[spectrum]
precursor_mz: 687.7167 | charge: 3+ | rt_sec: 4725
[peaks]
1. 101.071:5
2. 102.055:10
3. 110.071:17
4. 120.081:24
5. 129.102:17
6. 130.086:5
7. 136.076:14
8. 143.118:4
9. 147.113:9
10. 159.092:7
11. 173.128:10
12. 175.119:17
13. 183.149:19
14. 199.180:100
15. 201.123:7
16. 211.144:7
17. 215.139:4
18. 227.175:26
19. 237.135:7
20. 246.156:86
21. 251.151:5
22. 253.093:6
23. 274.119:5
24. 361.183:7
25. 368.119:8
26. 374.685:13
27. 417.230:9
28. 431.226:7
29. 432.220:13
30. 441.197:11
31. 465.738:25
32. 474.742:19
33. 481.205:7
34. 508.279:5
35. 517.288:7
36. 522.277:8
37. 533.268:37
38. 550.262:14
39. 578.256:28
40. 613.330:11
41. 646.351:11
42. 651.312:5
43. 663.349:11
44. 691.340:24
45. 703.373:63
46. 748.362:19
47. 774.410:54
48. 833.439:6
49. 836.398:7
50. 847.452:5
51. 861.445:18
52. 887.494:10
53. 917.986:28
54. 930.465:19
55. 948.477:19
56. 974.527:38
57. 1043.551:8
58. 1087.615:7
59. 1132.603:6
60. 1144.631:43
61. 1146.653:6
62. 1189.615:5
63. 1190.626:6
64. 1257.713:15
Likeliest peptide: IIPIDDHLGISIAGLTADAR
Posterior probability: 0.99
Modified residues: none
Elemental formula: C91H153N25O29
Calculated monoisotopic mass: 2060.1266 Da
Precursor mass error: +0.8 ppm
Matched intensity: 66%
Bond coverage: 14 of 19
Source protein: Proteasome subunit alpha type-1 (Prosalpha6, P12881)
Organism: Drosophila melanogaster
Order not shown by the fragments: P3-H7
Fragment ions: [(110.071, "imm(H)"), (173.128, "int. IS-CO"), (175.119, "y1"), (183.149, "int. IP-CO"), (199.180, "a2"), (201.123, "int. IS"), (211.144, "int. IP"), (215.139, "int. LT"), (227.175, "b2"), (246.156, "y2"), (251.151, "int. HL"), (253.093, "int. DH"), (361.183, "y3"), (368.119, "int. DDH"), (432.220, "y4"), (441.197, "int. PIDD"), (481.205, "int. IDDH"), (533.268, "y5"), (578.256, "int. PIDDH"), (646.351, "y6"), (691.340, "int. PIDDHL"), (703.373, "y7"), (774.410, "y8"), (887.494, "y9"), (917.986, "y18^2+"), (974.527, "b9"), (1087.615, "b10"), (1144.631, "y12"), (1257.713, "y13")]

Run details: The sample was sourced from Drosophila melanogaster. The proteins had been digested by trypsin. Tandem mass spectra were obtained on Q Exactive by means of HCD fragmentation.